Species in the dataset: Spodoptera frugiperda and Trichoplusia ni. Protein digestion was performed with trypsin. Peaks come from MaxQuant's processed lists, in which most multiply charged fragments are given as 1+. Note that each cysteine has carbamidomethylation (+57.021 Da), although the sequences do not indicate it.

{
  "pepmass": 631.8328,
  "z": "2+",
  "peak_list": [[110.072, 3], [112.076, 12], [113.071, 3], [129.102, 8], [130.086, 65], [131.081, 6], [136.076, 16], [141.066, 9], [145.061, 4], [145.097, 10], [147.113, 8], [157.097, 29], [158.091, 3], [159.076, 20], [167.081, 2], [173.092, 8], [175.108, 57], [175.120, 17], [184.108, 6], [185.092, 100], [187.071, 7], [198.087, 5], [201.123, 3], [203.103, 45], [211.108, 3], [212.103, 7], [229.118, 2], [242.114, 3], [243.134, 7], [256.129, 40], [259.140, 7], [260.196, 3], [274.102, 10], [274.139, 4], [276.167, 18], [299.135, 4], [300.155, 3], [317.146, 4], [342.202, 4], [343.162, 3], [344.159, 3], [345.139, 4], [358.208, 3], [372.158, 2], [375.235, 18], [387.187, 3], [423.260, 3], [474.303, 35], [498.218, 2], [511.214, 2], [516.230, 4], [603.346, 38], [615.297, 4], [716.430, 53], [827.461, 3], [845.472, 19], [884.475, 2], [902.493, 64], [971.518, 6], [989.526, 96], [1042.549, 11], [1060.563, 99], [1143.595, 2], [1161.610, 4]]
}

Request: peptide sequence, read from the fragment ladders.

The neutral mass calculated from the precursor m/z 631.8328 and charge 2+ is 1261.651 Da.

y fragments, read from the C-terminus, starting with one water and one proton (19.018):
y1 175.120: +156.102 = R
y2 276.167: +101.047 = T
y3 375.235: +99.068 = V
y4 474.303: +99.068 = V
y5 603.346: +129.043 = E
y6 716.430: +113.084 = L/I
y7 845.472: +129.042 = E
y8 902.493: +57.021 = G
y9 989.526: +87.033 = S
y10 1060.563: +71.037 = A
y11 1161.610: +101.047 = T
From the last y ion to the intact peptide (MH+): 101.05 = T

b series read N-terminus first; origin at a proton (1.007):
b2 203.103: +202.096 = a gap, perhaps A + M, or T + T
b3 274.139: +71.036 = A

Spectrum assigned to TTASGELEVVTR (calc. 1261.651 Da). These steps cannot tell L from I.

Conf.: 99%
Peak labels: 185.092 b2-18; 1060.563 y10; 989.526 y9; 902.493 y8; 175.108 a2; 716.430 y6; 203.103 b2; 256.129 b3-18; 603.346 y5; 474.303 y4; 159.076 int(AS); 845.472 y7; 375.235 y3; 276.167 y2; 175.120 y1; 1042.549 y10-18; 274.102 int(SGE); 145.097 int(TA-28); 141.066 int(AS-18); 173.092 int(TA); 259.140 y2-17; 243.134 int(EL); 187.071 int(GE); 971.518 y9-18; 131.081 int(AS-28); 345.139 int(ASGE); 145.061 int(SG); 274.139 b3; 317.146 int(TASG); 1161.610 y11; 342.202 int(LEV); 211.108 int(EV-18); 300.155 int(GEL); 827.461 y7-18; 358.208 y3-17; 201.123 int(VT); 343.162 b4-18; 158.091 y1-17; 387.187 int(SGEL); 884.475 y8-18; 229.118 int(EV); 1143.595 y11-18